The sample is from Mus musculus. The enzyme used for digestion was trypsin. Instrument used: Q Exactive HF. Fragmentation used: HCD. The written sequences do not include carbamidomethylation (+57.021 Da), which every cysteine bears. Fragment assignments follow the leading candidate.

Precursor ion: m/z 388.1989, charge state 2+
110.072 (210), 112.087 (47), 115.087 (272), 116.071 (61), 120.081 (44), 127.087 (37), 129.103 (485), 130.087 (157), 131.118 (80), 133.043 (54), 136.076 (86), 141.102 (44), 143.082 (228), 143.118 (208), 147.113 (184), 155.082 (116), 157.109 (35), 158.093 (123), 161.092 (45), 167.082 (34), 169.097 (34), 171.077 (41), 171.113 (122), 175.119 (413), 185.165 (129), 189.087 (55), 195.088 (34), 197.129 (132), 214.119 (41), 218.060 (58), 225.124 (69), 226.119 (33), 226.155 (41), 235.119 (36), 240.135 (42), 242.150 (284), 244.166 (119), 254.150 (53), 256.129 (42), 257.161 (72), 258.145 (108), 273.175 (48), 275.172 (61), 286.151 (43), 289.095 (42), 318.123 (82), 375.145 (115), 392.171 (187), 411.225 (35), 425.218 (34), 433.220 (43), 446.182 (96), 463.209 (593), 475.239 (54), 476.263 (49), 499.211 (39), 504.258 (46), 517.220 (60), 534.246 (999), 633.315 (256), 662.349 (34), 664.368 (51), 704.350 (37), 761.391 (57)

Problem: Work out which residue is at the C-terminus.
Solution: Arginine (R)

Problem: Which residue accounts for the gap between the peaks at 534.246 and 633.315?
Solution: The gap equals 99.069 and corresponds to valine (V), which has a residue mass of 99.068.

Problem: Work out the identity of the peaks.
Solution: 175.119 y1 +R | 392.171 y3 +GC | 463.209 y4 +A | 534.246 y5 +A | 633.315 y6 +V | 704.350 y7 +A | 143.082 b2 +AA | 242.150 b3 +V | 157.109 y1-H2O | 158.093 y1-NH3 | 318.123 y2-NH3 | 375.145 y3-NH3 | 446.182 y4-NH3 | 517.220 y5-NH3 | 115.087 a2 | 143.118 internal AV-CO | 171.113 internal AV | 218.060 internal GC | 289.095 internal AGC | 112.087 immonium R-NH3 | 133.043 immonium C(cam)

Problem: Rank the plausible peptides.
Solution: AAVAAGCR (high, 99%)

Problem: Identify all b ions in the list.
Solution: b2 and b3.